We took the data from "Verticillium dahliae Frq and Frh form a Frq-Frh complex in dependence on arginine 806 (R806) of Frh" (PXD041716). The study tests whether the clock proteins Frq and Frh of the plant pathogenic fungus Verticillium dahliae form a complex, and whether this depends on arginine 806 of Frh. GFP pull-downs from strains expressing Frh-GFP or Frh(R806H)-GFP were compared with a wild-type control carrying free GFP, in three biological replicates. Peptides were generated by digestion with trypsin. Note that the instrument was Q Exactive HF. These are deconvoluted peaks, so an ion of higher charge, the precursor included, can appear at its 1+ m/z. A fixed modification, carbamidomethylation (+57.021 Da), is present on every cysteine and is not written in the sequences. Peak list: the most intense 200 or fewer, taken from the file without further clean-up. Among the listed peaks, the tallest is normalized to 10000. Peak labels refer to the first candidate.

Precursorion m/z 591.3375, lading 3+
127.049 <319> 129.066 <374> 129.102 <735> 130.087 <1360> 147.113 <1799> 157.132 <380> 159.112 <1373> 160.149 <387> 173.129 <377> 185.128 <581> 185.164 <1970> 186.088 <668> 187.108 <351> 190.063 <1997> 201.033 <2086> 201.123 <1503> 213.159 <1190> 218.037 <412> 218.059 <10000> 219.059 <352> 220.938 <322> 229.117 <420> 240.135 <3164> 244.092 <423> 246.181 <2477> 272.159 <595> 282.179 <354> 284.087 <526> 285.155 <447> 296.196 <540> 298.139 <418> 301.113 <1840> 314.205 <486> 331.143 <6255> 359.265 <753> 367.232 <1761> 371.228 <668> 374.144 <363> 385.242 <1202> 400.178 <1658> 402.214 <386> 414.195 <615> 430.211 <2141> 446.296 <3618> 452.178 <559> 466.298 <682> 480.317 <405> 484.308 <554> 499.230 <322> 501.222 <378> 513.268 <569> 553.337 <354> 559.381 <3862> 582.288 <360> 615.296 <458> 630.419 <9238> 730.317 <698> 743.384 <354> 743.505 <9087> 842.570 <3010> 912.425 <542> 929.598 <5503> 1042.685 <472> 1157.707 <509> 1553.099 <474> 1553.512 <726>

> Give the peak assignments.
y1 = 147.113, y2 = 246.181, y3 = 359.265, y4 = 446.296, y5 = 559.381, y6 = 630.419, y7 = 743.505, y8 = 842.570, y9 = 929.598, y10 = 1042.685, y11 = 1157.707, b2 = 218.059, b3 = 331.143, b4 = 430.211, b6 = 615.296, b7 = 730.317, y1-H2O = 129.102, y1-NH3 = 130.087, b9-H2O = 912.425, a2 = 190.063, a4 = 402.214, int. LA-CO = 157.132, int. SV-CO = 159.112, int. LS-CO = 173.129, int. LA = 185.128, int. IV-CO = 185.164, int. GQ = 186.088, int. SV = 187.108, int. LS = 201.123, int. IV = 213.159, int. DL = 229.117, int. QD = 244.092, int. ALS = 272.159, int. VGQ = 285.155, int. LSI-H2O = 296.196, int. GQD = 301.113, int. LSI = 314.205, int. SVLA = 371.228, int. LALS = 385.242, int. GQDL = 414.195

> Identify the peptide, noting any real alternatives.
GCIVGQDLSVLALSIVK (very strong)

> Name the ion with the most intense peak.
The peak at m/z 218.059 is the ion b2, which here means the first 2 residues (GC), charge 1+.

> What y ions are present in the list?
y1, y2, y3, y4, y5, y6, y7, y8, y9, y10 and y11.